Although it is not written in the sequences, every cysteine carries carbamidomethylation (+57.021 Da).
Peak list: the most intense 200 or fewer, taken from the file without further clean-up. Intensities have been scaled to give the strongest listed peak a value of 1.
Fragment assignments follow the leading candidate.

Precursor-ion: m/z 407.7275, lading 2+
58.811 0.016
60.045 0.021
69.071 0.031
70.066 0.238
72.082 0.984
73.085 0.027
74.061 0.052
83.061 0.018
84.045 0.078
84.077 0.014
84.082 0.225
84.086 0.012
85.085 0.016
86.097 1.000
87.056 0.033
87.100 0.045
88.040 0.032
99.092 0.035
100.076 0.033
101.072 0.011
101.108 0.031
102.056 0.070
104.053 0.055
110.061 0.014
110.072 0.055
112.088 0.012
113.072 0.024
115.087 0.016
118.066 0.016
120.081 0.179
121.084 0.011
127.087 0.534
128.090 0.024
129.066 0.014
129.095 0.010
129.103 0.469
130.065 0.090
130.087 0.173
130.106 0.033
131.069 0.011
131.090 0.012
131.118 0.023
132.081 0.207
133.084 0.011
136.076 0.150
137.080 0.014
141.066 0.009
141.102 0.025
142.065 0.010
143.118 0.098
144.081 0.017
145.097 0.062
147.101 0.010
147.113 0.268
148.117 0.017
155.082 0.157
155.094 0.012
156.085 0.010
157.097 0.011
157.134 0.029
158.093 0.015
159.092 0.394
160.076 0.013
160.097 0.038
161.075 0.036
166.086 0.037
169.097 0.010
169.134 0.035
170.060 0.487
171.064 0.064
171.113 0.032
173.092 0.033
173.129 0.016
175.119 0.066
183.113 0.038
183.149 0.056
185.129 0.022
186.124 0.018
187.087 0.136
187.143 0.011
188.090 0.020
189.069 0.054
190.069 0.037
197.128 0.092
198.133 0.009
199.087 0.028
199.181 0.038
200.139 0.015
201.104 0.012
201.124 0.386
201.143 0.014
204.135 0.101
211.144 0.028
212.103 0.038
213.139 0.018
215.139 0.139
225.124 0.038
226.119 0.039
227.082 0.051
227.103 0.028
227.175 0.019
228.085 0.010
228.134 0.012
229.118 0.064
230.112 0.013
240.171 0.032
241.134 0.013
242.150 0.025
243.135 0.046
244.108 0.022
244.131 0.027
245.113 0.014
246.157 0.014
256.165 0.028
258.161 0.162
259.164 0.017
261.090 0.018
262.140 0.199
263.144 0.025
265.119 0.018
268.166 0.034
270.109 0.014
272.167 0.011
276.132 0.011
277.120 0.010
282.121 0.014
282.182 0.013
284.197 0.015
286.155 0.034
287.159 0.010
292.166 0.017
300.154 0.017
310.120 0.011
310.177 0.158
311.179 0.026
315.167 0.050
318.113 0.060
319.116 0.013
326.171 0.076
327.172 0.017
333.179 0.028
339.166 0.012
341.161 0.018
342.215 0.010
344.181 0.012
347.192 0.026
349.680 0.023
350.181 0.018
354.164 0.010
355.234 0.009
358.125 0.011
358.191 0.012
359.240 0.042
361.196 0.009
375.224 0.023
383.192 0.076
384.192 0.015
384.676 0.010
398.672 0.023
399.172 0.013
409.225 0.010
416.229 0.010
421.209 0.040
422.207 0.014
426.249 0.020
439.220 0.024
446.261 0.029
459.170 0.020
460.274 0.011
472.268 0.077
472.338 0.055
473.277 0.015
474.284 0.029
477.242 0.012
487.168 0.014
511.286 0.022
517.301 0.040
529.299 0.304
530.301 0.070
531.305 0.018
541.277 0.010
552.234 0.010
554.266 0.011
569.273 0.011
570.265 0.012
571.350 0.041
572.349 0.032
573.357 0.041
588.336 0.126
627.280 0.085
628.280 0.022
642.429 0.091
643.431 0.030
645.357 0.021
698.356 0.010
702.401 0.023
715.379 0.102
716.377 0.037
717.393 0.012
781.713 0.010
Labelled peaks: 147.113 = y1, 262.140 = y2, 375.224 = y3, 529.299 = y5, 715.379 = y6, 358.191 = y6 2+, 286.155 = b2, 129.103 = y1-H2O, 130.087 = y1-NH3, 244.131 = y2-H2O, 511.286 = y5-H2O, 698.356 = y6-NH3, 349.680 = y6-NH3 2+, 258.161 = a2, 268.166 = int GPI, 326.171 = int PID, 341.161 = int WGP, 383.192 = int GPID, 70.066 = imm(P), 72.082 = imm(V), 84.082 = imm(K-NH3), 86.097 = imm(L/I), 88.040 = imm(D), 101.108 = imm(K), 159.092 = imm(W), 73.085 = imm(V) iso1, 85.085 = imm(K-NH3) iso1, 87.100 = imm(L/I) iso1, 130.106 = y1-H2O iso1, 131.090 = y1-NH3 iso1, 148.117 = y1 iso1, 160.097 = imm(W) iso1, 259.164 = a2 iso1, 263.144 = y2 iso1, 287.159 = b2 iso1, 327.172 = int PID iso1, 350.181 = y6-NH3 2+ iso1, 384.192 = int GPID iso1, 530.301 = y5 iso1, 531.305 = y5 iso2, 716.377 = y6 iso1
Proposed peptide: VWGPIDK
Conf.: 99%
Could also be: none
Formula: C39H59N9O10
Theoretical neutral mass: 813.4385 Da
Explained intensity: 45%
Order taken from the database: G3-P4

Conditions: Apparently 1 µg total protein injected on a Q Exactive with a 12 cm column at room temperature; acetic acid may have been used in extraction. Enzymatic digestion was performed using trypsin. Ion dissociation was performed by HCD.